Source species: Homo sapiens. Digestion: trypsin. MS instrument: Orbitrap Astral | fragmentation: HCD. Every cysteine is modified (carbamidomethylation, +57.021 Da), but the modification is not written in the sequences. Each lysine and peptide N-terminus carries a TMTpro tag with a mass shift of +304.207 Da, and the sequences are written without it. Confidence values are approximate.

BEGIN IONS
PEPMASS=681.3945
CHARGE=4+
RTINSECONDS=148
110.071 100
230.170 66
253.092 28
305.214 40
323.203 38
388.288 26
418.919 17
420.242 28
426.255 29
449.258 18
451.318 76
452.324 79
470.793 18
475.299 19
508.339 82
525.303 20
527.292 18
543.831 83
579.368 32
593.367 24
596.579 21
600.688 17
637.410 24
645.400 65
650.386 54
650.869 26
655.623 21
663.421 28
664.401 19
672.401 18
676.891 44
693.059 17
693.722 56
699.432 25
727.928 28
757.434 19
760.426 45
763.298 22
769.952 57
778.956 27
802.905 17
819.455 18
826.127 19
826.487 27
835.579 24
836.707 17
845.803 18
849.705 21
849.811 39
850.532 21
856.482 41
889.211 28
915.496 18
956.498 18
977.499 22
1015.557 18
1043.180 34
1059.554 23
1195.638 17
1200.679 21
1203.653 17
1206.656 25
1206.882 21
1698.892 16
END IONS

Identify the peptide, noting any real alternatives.
* DKPHVNVGTIGHVDHGK	0.99

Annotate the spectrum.
mz,ion
110.071,Imm-H
305.214,tag ion
323.203,y3²⁺
420.242,b1
451.318,y1
475.299,b3²⁺
508.339,y2
527.292,y7²⁺
543.831,b4²⁺
593.367,b5²⁺
645.400,y3
650.386,b6²⁺
676.891,parent-H2O⁴⁺
760.426,y4
769.952,b9-H2O²⁺
778.956,b9²⁺
826.487,b10-H2O²⁺